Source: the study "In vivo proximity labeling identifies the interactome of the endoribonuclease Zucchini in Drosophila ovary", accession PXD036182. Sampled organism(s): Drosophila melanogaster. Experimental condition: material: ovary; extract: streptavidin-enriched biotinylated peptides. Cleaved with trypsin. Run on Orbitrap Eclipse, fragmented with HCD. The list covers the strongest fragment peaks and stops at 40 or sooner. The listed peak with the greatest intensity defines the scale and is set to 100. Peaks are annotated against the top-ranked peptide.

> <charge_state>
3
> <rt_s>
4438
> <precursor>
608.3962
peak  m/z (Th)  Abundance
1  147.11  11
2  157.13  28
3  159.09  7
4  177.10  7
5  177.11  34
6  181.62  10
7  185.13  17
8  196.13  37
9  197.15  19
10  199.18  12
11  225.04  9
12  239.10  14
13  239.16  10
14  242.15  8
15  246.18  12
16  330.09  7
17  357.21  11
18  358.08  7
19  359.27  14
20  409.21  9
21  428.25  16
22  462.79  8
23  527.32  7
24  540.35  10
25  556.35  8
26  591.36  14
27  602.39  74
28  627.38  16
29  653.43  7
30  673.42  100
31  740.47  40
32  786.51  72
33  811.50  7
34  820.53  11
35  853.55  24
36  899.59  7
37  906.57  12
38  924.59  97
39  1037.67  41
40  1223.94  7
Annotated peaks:
m/z 147.11: y(1) +K
m/z 246.18: y(2) +V
m/z 359.27: y(3) +L
m/z 602.39: y(6) +GSV
m/z 673.42: y(7) +A
m/z 786.51: y(8) +I
m/z 899.59: y(9) +I
m/z 185.13: b(2) +AL
m/z 740.47: b(8)
m/z 853.55: b(9) +L
m/z 924.59: b(10) +A
m/z 462.79: b(10)++
m/z 1037.67: b(11) +I
m/z 906.57: b(10)-H2O
m/z 157.13: a(2)
m/z 242.15: int. GLA
m/z 357.21: int. GSVL
Top hit: ALLSKGLGLAIIAGSVLVK, probability 98%
Modified residues: none
Share of listed intensity explained: 67%
Bonds covered: 10 of 18
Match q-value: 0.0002
From protein: Mannose-P-dolichol utilization defect 1 protein homolog (CG3792, Q9VMW8)
Position in protein: 35-53
Taxon: Drosophila melanogaster
Order not fixed by the main ion series: A1-L2, L3-G8, G14-V16